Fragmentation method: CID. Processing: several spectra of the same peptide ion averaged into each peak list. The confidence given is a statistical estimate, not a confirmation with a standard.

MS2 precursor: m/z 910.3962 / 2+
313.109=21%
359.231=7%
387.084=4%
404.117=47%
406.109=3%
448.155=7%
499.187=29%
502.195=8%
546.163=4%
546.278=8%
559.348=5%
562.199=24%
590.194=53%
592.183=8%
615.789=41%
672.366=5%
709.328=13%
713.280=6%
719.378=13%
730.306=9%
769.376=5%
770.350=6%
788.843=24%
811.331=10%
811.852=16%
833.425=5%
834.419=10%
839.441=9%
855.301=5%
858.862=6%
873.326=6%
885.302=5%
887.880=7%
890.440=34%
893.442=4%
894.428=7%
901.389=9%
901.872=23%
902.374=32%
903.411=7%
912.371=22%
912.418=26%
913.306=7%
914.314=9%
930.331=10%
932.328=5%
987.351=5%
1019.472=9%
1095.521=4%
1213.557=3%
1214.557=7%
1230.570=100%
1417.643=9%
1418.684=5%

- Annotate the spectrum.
  359.231  y3 +ALR
559.348  y5 +SL
719.378  y6 +C[Carbamidomethyl]
833.425  y7 +N
890.440  y8 +G
1019.472  y9 +E
1230.570  y11 +PN
615.789  y11++
788.843  y13++ +C[Carbamidomethyl]W
404.117  b3 +NEC[Carbamidomethyl]
590.194  b4 +W
930.331  b7 +PNE
987.351  b8 +G
1213.557  y11-NH3
913.306  b7-NH3
562.199  a4
901.389  parent-H2O++
901.872  parent-NH3++
902.374  parent-NH3++ isotope

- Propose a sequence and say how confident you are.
  NEC[Carbamidomethyl]WPNEGNC[Carbamidomethyl]SLALR
How sure: 99%

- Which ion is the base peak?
  m/z 1230.570 represents y11, namely the last 11 residues (PNEGNCSLALR), charge 1+.

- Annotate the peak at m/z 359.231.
  m/z 359.231 represents y3, namely the last 3 residues (ALR), charge 1+.

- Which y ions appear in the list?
  y3, y5, y6, y7, y8, y9, y11 and y13.